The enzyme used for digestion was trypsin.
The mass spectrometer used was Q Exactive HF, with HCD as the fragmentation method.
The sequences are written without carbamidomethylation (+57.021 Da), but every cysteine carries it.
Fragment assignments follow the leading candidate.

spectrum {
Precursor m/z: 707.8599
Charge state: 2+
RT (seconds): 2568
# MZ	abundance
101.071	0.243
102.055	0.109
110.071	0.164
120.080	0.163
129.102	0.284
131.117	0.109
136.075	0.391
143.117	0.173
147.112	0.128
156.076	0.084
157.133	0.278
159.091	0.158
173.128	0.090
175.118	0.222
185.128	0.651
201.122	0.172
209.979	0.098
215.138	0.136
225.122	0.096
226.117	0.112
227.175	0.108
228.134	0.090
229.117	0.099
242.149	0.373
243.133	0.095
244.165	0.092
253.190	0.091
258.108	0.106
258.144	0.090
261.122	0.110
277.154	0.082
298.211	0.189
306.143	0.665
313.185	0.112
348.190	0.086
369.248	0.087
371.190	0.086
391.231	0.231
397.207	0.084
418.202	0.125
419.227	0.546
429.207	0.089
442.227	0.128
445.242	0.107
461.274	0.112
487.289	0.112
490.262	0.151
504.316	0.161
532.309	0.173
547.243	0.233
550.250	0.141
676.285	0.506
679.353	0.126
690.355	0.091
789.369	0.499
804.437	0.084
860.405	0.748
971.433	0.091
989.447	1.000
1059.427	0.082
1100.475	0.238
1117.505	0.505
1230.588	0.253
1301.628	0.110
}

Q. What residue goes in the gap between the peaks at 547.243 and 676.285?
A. The two peaks differ by 129.042; this matches glutamate (E), residue mass 129.043.

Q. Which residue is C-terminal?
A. That is arginine (R).

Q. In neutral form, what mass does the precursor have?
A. The m/z less the proton mass (1.00728), all multiplied by 2, is 1413.705 Da.

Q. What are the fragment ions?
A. 101.07 = immonium Q, 102.06 = immonium E, 157.13 = a2, 175.12 = y1, 185.13 = b2, 215.14 = int LE-CO, 225.12 = int LE-H2O, 242.15 = int LQ, 243.13 = int LE, 258.11 = int QE, 298.21 = b3, 313.19 = int ALQ, 371.19 = int LQE, 418.20 = y3, 442.23 = int ALQE, 547.24 = y4, 550.25 = y9-H2O++, 676.29 = y5, 789.37 = y6, 860.41 = y7, 971.43 = y8-H2O, 989.45 = y8, 1100.48 = y9-NH3, 1117.51 = y9, 1230.59 = y10, 1301.63 = y11

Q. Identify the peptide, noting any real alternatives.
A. {"IALQEALEENER": "99%"}

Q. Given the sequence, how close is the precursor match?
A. Using the theoretical m/z of 707.8623, one obtains an error of -3.3 ppm.

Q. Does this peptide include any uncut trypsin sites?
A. None were missed.